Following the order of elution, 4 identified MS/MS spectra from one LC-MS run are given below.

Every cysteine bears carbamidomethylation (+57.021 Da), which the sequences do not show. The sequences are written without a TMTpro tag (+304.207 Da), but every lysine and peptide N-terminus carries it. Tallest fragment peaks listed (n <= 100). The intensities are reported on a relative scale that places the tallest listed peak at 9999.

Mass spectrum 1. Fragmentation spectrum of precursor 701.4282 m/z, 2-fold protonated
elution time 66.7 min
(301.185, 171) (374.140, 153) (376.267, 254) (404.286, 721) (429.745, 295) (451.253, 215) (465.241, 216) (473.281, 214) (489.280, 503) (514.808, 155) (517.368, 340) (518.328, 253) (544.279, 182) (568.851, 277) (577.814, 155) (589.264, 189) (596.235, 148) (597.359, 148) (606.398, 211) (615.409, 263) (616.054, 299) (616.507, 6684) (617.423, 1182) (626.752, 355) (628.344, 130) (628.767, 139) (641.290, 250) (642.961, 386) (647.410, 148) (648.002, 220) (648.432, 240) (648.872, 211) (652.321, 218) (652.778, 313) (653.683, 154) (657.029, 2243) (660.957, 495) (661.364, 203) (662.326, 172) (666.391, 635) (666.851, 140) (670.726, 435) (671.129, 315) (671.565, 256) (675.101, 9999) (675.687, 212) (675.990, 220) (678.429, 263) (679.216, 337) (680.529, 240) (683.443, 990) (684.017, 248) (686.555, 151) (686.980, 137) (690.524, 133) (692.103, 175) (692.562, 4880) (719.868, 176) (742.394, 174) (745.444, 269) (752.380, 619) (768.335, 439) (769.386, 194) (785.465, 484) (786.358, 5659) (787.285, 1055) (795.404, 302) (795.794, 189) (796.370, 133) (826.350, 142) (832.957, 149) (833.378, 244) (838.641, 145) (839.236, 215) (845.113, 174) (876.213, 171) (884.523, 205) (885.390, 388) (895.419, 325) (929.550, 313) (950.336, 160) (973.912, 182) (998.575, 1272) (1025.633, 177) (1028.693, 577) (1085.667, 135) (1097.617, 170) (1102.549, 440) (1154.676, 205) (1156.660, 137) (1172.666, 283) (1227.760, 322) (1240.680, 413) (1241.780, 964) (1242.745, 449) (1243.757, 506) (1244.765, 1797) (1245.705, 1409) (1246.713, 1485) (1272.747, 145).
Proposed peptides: {"VNVQLAVGAAR": 0.90}
Modified residues: only the fixed ones | Precursor error: -0.4 ppm
Marked peaks: 998.58 (y10+); 404.29 (b1+); 785.47 (y8+); 1227.76 (b10+); 929.55 (b6+); 745.44 (b4+); 518.33 (b2+); 473.28 (y5+); 884.52 (y9+); 1156.66 (b9+); 1085.67 (b8+)

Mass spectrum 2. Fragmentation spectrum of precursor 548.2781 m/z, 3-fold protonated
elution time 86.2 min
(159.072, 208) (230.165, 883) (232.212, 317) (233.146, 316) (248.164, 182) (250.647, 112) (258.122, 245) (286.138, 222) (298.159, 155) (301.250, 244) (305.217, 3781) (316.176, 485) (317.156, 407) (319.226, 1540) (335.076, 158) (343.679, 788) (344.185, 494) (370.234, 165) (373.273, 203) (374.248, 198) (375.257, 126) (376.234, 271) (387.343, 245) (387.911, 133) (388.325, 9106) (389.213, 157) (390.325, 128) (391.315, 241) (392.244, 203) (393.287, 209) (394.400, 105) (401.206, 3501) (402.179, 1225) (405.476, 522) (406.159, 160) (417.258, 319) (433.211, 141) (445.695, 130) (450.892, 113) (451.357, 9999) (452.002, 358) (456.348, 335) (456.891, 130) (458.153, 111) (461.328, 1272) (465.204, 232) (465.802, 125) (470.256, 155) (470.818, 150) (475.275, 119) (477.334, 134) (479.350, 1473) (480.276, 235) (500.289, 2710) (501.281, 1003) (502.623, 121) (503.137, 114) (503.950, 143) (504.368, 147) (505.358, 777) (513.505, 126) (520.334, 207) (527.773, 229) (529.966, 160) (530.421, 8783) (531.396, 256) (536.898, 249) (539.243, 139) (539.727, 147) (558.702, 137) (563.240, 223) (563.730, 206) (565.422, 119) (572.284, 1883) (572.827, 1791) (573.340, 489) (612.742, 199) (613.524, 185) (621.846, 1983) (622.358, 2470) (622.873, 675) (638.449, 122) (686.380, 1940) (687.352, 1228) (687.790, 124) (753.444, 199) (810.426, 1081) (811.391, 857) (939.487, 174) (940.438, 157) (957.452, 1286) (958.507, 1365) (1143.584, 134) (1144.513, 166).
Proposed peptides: {"EGFDGFWVPER": 0.90}
Modified residues: only the fixed ones | Precursor error: +0.8 ppm
Marked peaks: 305.22 (cleaved tag); 401.21 (y3+); 500.29 (y4+); 686.38 (y5+); 957.45 (b6+); 810.43 (b5+); 343.68 (y5++); 344.19 (y5++ M+1); 939.49 (b6-H2O+); 1143.58 (b7+); 250.65 (y4++)

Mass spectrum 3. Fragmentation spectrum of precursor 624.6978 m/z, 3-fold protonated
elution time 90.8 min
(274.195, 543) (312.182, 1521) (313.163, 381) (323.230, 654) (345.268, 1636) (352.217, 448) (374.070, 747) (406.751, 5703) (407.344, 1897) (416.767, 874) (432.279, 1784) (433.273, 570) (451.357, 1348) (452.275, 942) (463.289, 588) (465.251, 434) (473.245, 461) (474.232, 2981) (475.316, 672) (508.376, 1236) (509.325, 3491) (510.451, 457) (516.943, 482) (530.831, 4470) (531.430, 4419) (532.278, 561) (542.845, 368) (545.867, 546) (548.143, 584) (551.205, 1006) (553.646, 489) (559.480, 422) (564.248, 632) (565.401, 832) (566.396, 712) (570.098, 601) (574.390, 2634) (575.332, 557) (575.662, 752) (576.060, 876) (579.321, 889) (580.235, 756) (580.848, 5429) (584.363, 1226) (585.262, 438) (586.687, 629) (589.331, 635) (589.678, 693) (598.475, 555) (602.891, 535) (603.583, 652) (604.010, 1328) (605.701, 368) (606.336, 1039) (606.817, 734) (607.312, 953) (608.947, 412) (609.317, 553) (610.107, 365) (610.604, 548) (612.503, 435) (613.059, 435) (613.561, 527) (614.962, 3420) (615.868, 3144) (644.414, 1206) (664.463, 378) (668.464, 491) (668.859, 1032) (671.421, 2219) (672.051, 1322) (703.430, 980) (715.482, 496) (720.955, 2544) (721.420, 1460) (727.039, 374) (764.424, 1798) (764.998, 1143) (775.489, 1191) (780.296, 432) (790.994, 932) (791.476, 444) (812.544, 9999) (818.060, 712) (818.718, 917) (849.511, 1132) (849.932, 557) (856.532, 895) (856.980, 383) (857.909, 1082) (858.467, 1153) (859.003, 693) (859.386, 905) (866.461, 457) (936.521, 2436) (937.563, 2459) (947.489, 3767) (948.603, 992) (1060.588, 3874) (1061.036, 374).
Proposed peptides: {"AVVEEDLPAIVSAVR": 0.99}
Modified residues: only the fixed ones | Precursor error: +1.4 ppm
Marked peaks: 406.75 (y8++); 1060.59 (b7+); 947.49 (b6+); 574.39 (b3+); 644.41 (y6+); 703.43 (b4+); 475.32 (b2+); 463.29 (y9++); 274.20 (y2+)

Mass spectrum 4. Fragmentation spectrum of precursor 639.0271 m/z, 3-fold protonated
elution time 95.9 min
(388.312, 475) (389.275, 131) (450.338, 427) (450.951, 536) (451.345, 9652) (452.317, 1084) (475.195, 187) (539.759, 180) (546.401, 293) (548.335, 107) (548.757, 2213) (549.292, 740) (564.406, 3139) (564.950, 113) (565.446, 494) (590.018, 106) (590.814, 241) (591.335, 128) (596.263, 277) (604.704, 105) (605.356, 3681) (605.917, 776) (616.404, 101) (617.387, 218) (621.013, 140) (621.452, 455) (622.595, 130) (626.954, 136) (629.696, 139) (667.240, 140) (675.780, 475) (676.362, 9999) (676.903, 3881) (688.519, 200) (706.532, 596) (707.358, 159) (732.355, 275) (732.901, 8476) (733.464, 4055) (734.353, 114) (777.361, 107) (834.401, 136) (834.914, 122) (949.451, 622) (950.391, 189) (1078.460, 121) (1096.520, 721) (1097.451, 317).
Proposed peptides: {"EEDVDGFLAALK": 0.90}
Modified residues: only the fixed ones | Precursor error: -0.0 ppm
Marked peaks: 732.90 (y11-NH3++); 676.90 (y10++); 564.41 (y2+); 1096.52 (b7+); 949.45 (b6+); 546.40 (y2-H2O+); 1078.46 (b7-H2O+)

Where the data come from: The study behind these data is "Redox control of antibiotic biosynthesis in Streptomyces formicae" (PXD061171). The sample derives from Streptomyces formicae. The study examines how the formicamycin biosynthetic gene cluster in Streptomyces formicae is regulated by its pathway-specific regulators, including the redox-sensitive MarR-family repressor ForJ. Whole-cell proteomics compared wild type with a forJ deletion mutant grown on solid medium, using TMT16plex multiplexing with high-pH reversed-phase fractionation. Sample conditions: material: whole-cell biomass; medium: SFM agar; time: 5 days growth. The proteins underwent trypsin digestion. Instrument and fragmentation method: Orbitrap Eclipse, CID.